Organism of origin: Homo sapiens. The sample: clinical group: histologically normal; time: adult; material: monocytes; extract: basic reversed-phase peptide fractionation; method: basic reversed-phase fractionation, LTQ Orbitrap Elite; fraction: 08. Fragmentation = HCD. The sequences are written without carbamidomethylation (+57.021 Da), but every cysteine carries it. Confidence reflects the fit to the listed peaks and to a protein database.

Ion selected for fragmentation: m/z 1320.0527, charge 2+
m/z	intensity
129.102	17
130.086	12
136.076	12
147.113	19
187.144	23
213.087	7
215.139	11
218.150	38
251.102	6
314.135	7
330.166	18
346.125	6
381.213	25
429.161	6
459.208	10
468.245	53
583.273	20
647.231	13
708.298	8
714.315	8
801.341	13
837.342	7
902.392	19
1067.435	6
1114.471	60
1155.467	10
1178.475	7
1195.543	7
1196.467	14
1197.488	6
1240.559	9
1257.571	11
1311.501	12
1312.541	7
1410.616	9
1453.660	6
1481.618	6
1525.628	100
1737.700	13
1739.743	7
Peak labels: {"147.113": "y1 +K", "218.150": "y2 +A", "381.213": "y3 +Y", "468.245": "y4 +S", "583.273": "y5 +D", "714.315": "y6 +M", "801.341": "y7 +S", "902.392": "y8 +T", "1114.471": "y10 +PD", "1155.467": "y20(2+)", "215.139": "b2 +TL", "330.166": "b3 +D", "459.208": "b4 +E", "1525.628": "b13", "1737.700": "b15 +PD", "129.102": "y1-H2O", "130.086": "y1-NH3", "187.144": "a2", "213.087": "internal DP", "251.102": "internal SY", "314.135": "internal PDT", "346.125": "internal DET", "429.161": "internal SEDP", "647.231": "internal PDTSMD", "136.076": "imm Y"}
First choice: TLDETEEGYRSEDPDTSMDSYAK
Match confidence: high, 99%
Modified residues: none | Error: +1.7 ppm | Explained intensity: 81% | Measured neutral mass: 2638.091 Da | Order not shown by the fragments: T1-L2, T5-D13, P14-D15